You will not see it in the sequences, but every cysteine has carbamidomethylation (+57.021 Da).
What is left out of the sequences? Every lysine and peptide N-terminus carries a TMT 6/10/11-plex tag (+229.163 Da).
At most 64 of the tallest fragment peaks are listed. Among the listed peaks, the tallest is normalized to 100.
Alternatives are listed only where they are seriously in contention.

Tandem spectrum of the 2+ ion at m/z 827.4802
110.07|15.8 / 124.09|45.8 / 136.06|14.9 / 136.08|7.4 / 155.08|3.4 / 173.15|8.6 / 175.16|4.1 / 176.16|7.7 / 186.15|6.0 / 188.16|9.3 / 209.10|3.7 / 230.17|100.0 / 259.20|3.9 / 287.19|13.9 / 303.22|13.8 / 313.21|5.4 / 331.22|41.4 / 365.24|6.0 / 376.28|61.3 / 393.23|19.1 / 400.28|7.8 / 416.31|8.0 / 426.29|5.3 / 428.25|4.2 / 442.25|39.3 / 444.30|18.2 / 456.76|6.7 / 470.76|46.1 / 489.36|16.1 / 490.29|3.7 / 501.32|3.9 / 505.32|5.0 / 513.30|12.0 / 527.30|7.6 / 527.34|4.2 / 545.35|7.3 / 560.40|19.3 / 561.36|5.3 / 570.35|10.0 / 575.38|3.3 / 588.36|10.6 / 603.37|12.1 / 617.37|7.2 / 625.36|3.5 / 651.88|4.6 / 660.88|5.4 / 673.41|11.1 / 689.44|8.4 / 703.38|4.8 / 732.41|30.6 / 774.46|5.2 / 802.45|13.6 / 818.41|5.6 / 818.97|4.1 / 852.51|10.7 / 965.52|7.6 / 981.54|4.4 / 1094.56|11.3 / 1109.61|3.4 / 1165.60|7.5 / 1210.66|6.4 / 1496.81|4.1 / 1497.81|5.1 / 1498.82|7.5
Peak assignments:
* 136.08 = imm(Y)
* 230.17 = intact tag
* 303.22 = a1
* 331.22 = b1
* 376.28 = y1
* 416.31 = a2
* 426.29 = b2-H2O
* 444.30 = b2
* 489.36 = y2
* 527.34 = b3-H2O
* 545.35 = b3
* 560.40 = y3
* 673.41 = b4
* 689.44 = y4
* 774.46 = a5
* 802.45 = b5
* 818.97 = prec-NH3++
* 852.51 = y5
* 965.52 = b6
* 981.54 = y6
* 1094.56 = b7
* 1109.61 = y7
* 1165.60 = b8
* 1210.66 = y8
Best hit: TITQEYEAIK, almost certain, 99%
PTMs: only the fixed ones
Elemental formula: C69[13C]8H126N14[15N]2O23
Calculated mass: 1652.9391 Da
Bond coverage: 9 of 9
Protein: Nebulin (Neb, A0A571BF58)
Residues: 469-478
Protein's organism: Mus musculus
Measured neutral mass: 1652.946 Da
Peptide ends: one end was not made by the enzyme

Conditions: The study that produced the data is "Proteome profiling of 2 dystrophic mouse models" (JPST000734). The sample was taken from Mus musculus. The proteins had been digested by trypsin. The peptide ions were fragmented by HCD; the mass spectrometer was Q Exactive.